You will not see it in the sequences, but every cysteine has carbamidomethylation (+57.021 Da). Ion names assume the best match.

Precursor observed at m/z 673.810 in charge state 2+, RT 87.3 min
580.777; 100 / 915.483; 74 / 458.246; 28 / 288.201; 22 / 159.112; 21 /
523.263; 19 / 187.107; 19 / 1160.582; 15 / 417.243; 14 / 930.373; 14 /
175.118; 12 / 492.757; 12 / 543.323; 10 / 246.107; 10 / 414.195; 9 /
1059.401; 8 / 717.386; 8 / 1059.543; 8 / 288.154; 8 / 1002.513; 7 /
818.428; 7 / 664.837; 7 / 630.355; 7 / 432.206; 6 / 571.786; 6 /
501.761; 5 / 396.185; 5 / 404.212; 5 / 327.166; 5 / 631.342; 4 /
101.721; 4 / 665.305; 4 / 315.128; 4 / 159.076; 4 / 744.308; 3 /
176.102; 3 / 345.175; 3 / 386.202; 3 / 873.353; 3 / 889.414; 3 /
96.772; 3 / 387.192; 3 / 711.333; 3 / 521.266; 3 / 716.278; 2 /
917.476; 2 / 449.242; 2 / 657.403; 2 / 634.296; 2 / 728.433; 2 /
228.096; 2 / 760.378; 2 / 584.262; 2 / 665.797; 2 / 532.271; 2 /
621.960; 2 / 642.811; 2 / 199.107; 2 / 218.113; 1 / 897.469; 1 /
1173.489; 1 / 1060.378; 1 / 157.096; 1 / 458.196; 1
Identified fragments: y1 +R 175.118; y2 +L 288.201; y3 +Q(deam) 417.243; y4 +D 532.271; y5 +V 631.342; y6 +E 760.378; y7 +E 889.414; y8²⁺ +R 523.263; y9²⁺ +D 580.777; b4 458.196; b6 +EE 716.278; b8 +VD 930.373; a2 159.076
Likeliest peptide: ADDREEVDQ(deam)LR
Confidence: 99%
Theoretical neutral mass: 1345.6110 Da
Intensity explained: 36%
Bonds covered: 9 of 10
Neutral mass: 1345.605 Da
Stretches of unproven order: A1-D2

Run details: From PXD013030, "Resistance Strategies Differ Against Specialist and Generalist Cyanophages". Conditions of this sample: organism: Synechococcus; treatment: cyanophage infection. Protease used: trypsin. Acquisition: HCD on Q Exactive.